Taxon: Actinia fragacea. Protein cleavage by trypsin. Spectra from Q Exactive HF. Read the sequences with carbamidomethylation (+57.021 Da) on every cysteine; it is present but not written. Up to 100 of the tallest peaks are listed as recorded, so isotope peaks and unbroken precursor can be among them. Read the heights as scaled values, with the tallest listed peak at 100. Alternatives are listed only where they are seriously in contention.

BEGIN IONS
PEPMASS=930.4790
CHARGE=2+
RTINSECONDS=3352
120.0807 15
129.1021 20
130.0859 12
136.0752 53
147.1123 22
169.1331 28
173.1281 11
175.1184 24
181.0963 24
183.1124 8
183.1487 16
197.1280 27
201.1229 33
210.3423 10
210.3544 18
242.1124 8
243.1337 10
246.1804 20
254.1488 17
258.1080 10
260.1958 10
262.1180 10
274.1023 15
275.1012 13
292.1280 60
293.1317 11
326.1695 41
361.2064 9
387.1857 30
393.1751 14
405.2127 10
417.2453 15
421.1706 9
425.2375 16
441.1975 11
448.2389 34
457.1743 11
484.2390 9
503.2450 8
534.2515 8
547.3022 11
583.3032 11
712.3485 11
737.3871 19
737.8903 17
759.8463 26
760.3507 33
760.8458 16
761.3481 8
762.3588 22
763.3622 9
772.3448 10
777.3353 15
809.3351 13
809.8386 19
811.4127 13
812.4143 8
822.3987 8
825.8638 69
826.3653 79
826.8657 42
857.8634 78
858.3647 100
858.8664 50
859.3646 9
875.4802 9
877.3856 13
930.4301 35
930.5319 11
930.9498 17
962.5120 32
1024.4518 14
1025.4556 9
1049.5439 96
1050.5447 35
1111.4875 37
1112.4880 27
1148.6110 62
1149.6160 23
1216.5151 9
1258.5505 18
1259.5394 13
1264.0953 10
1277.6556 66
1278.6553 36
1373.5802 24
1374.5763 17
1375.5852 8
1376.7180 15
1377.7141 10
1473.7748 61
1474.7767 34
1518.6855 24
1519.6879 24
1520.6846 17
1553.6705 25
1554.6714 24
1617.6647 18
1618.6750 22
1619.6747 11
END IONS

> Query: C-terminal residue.
K, that is, lysine.

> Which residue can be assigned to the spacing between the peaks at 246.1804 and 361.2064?
The gap is 115.0260, which matches aspartate (D), residue mass 115.0269.

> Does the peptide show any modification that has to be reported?
No, none to report.

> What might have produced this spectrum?
LSADPVEVSSTNLVSDVK (prob. 0.99)

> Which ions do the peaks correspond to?
129.1021 (y1-H2O), 130.0859 (y1-NH3), 147.1123 (y1), 173.1281 (a2), 183.1124 (b2-H2O), 201.1229 (b2), 246.1804 (y2), 254.1488 (b3-H2O), 274.1023 (internal SAD), 326.1695 (internal PVE), 361.2064 (y3), 387.1857 (b4), 425.2375 (internal PVEV), 441.1975 (internal DPVE), 448.2389 (y4), 484.2390 (b5), 547.3022 (y5), 583.3032 (b6), 712.3485 (b7), 737.3871 (y14^2), 737.8903 (y14^2 M+1), 811.4127 (b8), 812.4143 (b8 M+1), 875.4802 (y8), 962.5120 (y9), 1049.5439 (y10), 1050.5447 (y10 M+1), 1148.6110 (y11), 1149.6160 (y11 M+1), 1277.6556 (y12), 1278.6553 (y12 M+1), 1376.7180 (y13), 1377.7141 (y13 M+1), 1473.7748 (y14), 1474.7767 (y14 M+1)

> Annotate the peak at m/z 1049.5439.
mz=1049.5439; ion=y10; description=the last 10 residues (SSTNLVSDVK), charge 1+

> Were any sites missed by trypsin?
No site was missed.